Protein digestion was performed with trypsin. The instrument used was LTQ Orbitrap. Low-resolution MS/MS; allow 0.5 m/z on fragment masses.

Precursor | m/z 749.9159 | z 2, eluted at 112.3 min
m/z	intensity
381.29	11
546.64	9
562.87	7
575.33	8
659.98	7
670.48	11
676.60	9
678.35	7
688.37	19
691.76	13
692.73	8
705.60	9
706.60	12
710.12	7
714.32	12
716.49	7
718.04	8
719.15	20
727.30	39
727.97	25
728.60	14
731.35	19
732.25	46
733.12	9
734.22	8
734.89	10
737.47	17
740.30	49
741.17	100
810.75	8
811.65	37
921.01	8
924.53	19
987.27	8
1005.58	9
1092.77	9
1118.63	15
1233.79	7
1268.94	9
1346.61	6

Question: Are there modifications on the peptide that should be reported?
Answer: Yes. On the peptide: carbamidomethylation on C3 and a heavy SILAC label on K13.

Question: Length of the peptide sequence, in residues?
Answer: The peptide is 13 residues long.

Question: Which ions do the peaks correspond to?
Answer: 381.29 = y3+, 811.65 = y7+, 924.53 = y8+, 1268.94 = y11+, 575.33 = b5+, 688.37 = b6+, 1005.58 = b9+, 1118.63 = b10+, 1233.79 = b11+, 1346.61 = b12+, 737.47 = y6-NH3+, 727.30 = b7-H2O+, 741.17 = prec-H2O++

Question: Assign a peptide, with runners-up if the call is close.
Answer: TEC(cam)ALLGFLLDLK(+6)
Assignment confidence: high, 99%